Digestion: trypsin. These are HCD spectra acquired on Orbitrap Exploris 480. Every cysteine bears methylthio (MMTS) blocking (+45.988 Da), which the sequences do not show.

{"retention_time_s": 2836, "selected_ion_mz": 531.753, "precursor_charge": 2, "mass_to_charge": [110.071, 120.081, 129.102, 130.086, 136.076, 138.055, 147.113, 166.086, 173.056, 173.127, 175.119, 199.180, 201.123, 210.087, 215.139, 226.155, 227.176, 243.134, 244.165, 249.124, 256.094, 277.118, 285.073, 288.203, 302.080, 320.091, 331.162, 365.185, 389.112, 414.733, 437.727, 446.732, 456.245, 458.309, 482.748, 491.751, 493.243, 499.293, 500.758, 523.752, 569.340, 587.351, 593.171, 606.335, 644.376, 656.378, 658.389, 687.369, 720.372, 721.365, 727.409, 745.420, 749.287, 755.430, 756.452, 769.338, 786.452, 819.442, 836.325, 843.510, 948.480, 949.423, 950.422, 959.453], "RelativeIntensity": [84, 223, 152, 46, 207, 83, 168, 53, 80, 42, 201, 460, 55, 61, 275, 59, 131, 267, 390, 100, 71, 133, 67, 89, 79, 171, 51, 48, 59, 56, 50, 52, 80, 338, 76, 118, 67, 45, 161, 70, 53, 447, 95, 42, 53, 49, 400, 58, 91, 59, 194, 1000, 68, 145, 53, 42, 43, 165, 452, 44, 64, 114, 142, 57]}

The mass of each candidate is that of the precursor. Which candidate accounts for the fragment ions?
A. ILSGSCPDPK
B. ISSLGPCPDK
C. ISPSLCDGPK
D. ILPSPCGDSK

A

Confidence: 0.99
Ion assignments:
m/z 129.102: y1-H2O
m/z 130.086: y1-NH3
m/z 147.113: y1
m/z 199.180: a2
m/z 226.155: y2-H2O
m/z 227.176: b2
m/z 244.165: y2
m/z 456.245: y4
m/z 749.287: y7
m/z 836.325: y8